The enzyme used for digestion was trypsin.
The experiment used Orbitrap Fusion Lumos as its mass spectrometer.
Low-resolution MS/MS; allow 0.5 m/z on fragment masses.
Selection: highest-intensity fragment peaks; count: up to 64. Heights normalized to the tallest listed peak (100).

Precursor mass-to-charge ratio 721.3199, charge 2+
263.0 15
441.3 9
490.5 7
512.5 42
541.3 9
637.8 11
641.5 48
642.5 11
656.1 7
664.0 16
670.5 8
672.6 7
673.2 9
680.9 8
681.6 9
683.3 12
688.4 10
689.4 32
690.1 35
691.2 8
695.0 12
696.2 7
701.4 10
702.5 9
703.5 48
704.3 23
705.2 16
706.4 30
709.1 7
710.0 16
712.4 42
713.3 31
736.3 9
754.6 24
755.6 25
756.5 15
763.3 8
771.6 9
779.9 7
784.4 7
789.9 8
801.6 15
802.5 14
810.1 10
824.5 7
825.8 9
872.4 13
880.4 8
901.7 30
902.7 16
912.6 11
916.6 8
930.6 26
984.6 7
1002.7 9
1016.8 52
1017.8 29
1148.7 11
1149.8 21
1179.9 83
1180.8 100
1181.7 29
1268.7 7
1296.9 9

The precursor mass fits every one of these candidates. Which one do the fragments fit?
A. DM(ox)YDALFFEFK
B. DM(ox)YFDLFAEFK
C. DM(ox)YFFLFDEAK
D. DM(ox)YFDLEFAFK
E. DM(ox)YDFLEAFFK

Option E, DM(ox)YDFLEAFFK.

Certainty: 99%
Marked peaks: 263.0: b2, 441.3: y3, 512.5: y4, 541.3: b4, 641.5: y5, 642.5: y5 M+1, 664.0: y10(2+), 670.5: b5-18, 688.4: b5, 712.4: prec-18(2+), 754.6: y6, 784.4: b6-17, 801.6: b6, 901.7: y7, 902.7: y7 M+1, 912.6: b7-18, 930.6: b7, 984.6: b8-17, 1016.8: y8, 1017.8: y8 M+1, 1148.7: b9, 1179.9: y9